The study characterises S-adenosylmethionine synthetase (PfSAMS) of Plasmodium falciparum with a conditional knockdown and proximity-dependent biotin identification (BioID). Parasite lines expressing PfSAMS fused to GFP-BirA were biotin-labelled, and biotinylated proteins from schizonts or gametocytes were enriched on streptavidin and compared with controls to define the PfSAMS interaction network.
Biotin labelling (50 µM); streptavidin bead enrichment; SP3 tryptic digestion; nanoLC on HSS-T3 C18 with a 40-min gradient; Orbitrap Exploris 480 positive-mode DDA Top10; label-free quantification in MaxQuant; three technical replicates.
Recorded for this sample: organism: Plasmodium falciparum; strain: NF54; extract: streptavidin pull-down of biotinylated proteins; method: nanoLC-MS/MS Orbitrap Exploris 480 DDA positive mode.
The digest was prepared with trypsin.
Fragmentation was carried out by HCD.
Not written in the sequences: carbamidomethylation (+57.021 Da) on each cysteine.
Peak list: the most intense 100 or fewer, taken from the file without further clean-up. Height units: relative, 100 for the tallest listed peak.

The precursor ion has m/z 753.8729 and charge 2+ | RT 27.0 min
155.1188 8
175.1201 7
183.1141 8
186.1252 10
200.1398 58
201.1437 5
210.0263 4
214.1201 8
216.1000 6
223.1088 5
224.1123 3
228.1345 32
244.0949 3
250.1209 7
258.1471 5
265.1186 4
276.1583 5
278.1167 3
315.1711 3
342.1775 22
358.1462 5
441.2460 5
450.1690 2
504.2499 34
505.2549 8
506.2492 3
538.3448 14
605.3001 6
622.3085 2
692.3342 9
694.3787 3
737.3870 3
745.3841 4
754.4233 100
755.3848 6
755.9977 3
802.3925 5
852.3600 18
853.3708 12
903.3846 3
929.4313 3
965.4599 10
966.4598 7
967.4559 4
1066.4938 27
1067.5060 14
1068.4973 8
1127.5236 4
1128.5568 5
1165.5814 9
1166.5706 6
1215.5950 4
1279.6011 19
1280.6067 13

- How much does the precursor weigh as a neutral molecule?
  Using (m/z − 1.00728) × 2, the mass is 1505.731 Da.

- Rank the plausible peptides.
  {"NINVTICSTPMEK": 0.99}

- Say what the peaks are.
  186.1252: internal NV-CO; 200.1398: a2; 201.1437: a2 isotope; 214.1201: internal NV; 228.1345: b2; 258.1471: y2-H2O; 276.1583: y2; 342.1775: b3; 358.1462: internal PME; 441.2460: b4; 504.2499: y4; 505.2549: y4 isotope; 605.3001: y5; 692.3342: y6; 852.3600: y7; 853.3708: y7 isotope; 965.4599: y8; 966.4598: y8 isotope; 967.4559: y8 2nd isotope; 1066.4938: y9; 1067.5060: y9 isotope; 1165.5814: y10; 1279.6011: y11; 1280.6067: y11 isotope